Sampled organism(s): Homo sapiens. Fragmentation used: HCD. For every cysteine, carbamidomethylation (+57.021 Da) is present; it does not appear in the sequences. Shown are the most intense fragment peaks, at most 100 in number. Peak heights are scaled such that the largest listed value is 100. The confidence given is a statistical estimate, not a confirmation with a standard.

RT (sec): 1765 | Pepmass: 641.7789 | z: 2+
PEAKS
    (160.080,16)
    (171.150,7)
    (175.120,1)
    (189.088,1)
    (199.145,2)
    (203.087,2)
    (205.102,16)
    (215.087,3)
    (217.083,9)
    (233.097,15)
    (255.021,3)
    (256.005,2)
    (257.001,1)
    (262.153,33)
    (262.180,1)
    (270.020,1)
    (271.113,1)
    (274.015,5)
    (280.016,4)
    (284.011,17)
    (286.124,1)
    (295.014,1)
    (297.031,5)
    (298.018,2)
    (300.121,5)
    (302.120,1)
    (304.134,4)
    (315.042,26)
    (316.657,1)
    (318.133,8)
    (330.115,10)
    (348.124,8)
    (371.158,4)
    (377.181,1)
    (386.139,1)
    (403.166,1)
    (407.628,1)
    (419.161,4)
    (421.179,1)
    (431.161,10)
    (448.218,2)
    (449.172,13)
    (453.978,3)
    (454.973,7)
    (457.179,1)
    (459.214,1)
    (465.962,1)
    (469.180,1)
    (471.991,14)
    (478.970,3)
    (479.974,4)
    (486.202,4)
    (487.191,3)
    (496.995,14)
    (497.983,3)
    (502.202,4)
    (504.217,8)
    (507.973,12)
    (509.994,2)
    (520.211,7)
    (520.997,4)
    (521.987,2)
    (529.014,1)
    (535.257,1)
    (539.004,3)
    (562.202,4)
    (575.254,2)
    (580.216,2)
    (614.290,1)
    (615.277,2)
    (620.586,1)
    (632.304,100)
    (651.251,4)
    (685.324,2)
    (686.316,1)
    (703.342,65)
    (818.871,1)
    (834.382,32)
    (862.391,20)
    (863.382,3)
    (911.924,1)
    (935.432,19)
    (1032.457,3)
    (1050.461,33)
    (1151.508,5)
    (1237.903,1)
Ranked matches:
* MTDTMAPSADSR	confident
Mods: none; Calculated mass: 1281.5329 Da; Error: +8.0 ppm; Share of listed intensity explained: 65%; Bond coverage: 10 of 11; Source protein: Noelin-2 (OLFM2, O95897); Observed mass: 1281.543 Da; Residues whose order the peaks leave open: P7-S8
Interpreted peaks:
| m/z | ion |
|---|---|
| 175.120 | y1 |
| 189.088 | internal TD-CO |
| 203.087 | internal MA |
| 205.102 | a2 |
| 215.087 | b2-H2O |
| 217.083 | internal TD |
| 233.097 | b2 |
| 262.153 | y2 |
| 286.124 | internal TMA-H2O |
| 300.121 | internal TDT-H2O |
| 304.134 | internal TMA |
| 316.657 | y6²⁺ |
| 318.133 | internal TDT |
| 330.115 | b3-H2O |
| 348.124 | b3 |
| 371.158 | internal PSAD |
| 377.181 | y3 |
| 419.161 | internal DTMA |
| 421.179 | a4 |
| 431.161 | b4-H2O |
| 448.218 | y4 |
| 449.172 | b4 |
| 459.214 | y9-H2O²⁺ |
| 562.202 | b5-H2O |
| 580.216 | b5 |
| 614.290 | y6-H2O |
| 615.277 | y6-NH3 |
| 632.304 | y6 |
| 651.251 | b6 |
| 685.324 | y7-H2O |
| 686.316 | y7-NH3 |
| 703.342 | y7 |
| 834.382 | y8 |
| 935.432 | y9 |
| 1032.457 | y10-H2O |
| 1050.461 | y10 |
| 1151.508 | y11 |